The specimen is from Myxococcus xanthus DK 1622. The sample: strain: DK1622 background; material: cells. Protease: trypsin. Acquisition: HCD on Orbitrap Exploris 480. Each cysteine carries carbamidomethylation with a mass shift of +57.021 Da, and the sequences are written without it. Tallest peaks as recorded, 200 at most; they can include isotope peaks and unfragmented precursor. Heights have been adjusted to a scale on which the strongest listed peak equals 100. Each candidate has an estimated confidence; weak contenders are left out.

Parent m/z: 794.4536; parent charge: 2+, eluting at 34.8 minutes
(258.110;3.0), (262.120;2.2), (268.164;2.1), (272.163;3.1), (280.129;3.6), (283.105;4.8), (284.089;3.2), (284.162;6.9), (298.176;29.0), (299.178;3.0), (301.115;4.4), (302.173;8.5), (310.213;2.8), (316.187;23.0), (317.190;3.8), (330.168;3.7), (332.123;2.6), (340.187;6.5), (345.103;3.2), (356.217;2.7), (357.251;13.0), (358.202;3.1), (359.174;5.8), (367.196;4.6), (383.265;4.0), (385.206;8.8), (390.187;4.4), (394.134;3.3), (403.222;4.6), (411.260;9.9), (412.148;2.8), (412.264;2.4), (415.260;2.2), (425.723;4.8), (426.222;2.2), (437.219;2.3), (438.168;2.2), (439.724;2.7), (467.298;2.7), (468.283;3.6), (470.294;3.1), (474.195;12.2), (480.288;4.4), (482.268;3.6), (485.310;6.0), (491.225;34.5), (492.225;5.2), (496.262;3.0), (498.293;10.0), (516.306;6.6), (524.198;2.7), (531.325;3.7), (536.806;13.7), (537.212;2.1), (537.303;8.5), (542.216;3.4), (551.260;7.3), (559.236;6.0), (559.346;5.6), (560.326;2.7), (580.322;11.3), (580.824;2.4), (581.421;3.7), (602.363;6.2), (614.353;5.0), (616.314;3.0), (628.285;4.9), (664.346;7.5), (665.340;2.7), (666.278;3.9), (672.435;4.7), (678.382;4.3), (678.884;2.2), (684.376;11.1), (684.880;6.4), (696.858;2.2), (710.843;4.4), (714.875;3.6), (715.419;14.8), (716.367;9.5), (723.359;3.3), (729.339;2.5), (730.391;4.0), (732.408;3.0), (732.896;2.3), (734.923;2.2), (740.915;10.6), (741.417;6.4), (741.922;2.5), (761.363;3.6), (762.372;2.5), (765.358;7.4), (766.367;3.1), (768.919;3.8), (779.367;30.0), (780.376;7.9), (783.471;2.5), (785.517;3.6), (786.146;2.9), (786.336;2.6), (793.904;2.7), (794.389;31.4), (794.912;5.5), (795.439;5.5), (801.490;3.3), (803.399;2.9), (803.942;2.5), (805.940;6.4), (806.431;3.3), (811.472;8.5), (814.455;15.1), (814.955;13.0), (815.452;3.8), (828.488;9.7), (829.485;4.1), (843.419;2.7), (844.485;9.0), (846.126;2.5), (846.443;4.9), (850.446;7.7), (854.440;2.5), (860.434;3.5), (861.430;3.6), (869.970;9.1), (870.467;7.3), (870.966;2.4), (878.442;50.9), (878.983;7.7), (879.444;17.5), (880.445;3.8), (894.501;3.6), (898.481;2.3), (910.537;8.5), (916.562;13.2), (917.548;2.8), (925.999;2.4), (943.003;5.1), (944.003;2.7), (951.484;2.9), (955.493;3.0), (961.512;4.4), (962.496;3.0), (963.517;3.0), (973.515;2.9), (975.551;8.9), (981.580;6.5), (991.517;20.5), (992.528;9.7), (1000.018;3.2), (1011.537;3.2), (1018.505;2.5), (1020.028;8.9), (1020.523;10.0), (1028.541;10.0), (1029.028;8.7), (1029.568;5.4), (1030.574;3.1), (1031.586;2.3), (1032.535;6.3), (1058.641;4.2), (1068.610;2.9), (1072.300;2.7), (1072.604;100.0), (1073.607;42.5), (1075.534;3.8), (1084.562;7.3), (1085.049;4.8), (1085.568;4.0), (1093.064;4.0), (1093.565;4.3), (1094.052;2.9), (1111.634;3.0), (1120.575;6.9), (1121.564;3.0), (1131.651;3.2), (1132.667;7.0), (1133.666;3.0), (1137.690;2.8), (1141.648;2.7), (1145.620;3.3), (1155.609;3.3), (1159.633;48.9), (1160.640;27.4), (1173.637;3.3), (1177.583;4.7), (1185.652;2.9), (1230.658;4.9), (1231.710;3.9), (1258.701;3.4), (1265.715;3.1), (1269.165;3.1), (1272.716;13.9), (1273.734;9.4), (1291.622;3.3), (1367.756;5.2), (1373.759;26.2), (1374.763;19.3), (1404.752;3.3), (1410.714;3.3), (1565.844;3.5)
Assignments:
- y(3), 357.251
- y(4), 485.310
- y(5), 614.353
- y(7), 828.488
- y(8), 975.551
- y(9), 1072.604
- y(9)²⁺, 536.806
- y(10), 1159.633
- y(10)²⁺, 580.322
- y(11), 1272.716
- y(12), 1373.759
- b(3), 316.187
- b(5), 516.306
- y(4)-H2O, 467.298
- y(4)-NH3, 468.283
- y(7)-NH3, 811.472
- y(12)-H2O²⁺, 678.382
- y(13)-H2O²⁺, 734.923
- b(3)-H2O, 298.176
- b(4)-H2O, 411.260
- b(5)-H2O, 498.293
- internal TLS-H2O, 284.162
- internal TLS, 302.173
- internal PFLTEQ, 716.367
- b(3)-H2O iso1, 299.178
- b(3) iso1, 317.190
- b(4)-H2O iso1, 412.264
- y(9)²⁺ iso1, 537.303
- y(10)²⁺ iso1, 580.824
- y(12)-H2O²⁺ iso1, 678.884
- y(7) iso1, 829.485
- y(9) iso1, 1073.607
- y(10) iso1, 1160.640
- y(12) iso1, 1374.763
Peptide call: TLTLSPFLTEQPLK
Confidence: 0.99
Monoisotopic mass: 1586.8920 Da | Precursor error: +0.4 ppm | Intensity explained: 35% | Protein: DNA-binding protein (MXAN_4958, Q1D2K9) | Position in protein: 234-247 | Precursor neutral mass: 1586.893 Da